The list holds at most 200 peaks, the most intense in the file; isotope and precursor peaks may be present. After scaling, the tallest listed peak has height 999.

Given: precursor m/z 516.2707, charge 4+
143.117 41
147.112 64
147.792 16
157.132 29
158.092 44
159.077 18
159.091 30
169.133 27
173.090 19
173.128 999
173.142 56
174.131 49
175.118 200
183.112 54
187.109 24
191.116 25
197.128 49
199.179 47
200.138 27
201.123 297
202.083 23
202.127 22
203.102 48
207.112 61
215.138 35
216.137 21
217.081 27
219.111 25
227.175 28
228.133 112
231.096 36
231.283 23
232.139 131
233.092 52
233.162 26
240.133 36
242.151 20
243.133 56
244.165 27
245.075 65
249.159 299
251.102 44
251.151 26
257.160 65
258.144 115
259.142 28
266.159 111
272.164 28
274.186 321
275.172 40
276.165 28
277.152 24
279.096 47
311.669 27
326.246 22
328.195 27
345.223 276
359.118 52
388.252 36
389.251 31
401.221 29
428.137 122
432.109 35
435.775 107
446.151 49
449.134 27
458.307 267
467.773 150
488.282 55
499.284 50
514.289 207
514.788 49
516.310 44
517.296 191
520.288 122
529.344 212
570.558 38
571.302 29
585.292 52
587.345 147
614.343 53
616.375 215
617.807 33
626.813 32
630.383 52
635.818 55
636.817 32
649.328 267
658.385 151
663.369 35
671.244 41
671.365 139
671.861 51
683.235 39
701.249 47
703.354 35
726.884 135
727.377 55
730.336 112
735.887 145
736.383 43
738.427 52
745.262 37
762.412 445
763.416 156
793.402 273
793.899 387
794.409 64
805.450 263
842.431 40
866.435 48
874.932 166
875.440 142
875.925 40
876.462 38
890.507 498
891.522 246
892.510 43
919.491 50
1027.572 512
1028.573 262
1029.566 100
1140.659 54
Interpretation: SILYDENSIHKIEMITR
Assignment confidence: 0.99
Other candidates: none
Modified residues: none | Chemical formula: C90H148N24O29S | Error: -1.3 ppm | Bond coverage: 14 of 16 | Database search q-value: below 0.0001 | Protein match: Proteasome subunit alpha type (MEDL_62465, A0A8S3UYV2) | Order not shown by the fragments: S1-I2, M14-I15
Peak identities:
  173.128 a2
  1027.572 y8
  890.507 y7
  762.412 y6
  793.899 y13++ M+1
  249.159 internal-LY-CO
  201.123 b2
  793.402 y13++
  649.328 y5
  1028.573 y8 M+1
  514.289 y8++
  175.118 y1
  874.932 y14++
  763.416 y6 M+1
  735.887 y12++
  875.440 y14++ M+1
  671.365 y11++
  726.884 y12-H2O++
  520.288 y4
  266.159 internal-HK
  245.075 internal-DE
  243.133 internal-IE
  183.112 b2-H2O
  1140.659 y9
  614.343 y10++
  359.118 internal-DEN
  671.861 y11++ M+1
  514.788 y8++ M+1
  174.131 a2 M+1
  197.128 internal-IT-H2O
  446.151 internal-DENS
  279.096 internal-YD
  199.179 internal-IL-CO
  158.092 y1-NH3
  251.102 internal-YD-CO
  736.383 y12++ M+1
  215.138 internal-IT
  227.175 internal-IL
  259.142 y2-NH3
  276.165 y2
  217.081 internal-DE-CO
  251.151 internal-IH
  277.152 internal-LY
  202.083 internal-NS
  202.127 b2 M+1

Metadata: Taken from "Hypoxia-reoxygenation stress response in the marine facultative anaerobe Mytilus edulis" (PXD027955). Material from Mytilus edulis was analysed. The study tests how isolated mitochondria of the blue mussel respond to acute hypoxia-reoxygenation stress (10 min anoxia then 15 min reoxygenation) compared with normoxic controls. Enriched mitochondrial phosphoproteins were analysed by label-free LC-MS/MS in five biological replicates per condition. Sample conditions: material: digestive gland mitochondria; extract: phosphoprotein enrichment; treatment: normoxic control. The peptides come from proteins digested with trypsin. The mass spectrometer was Q Exactive.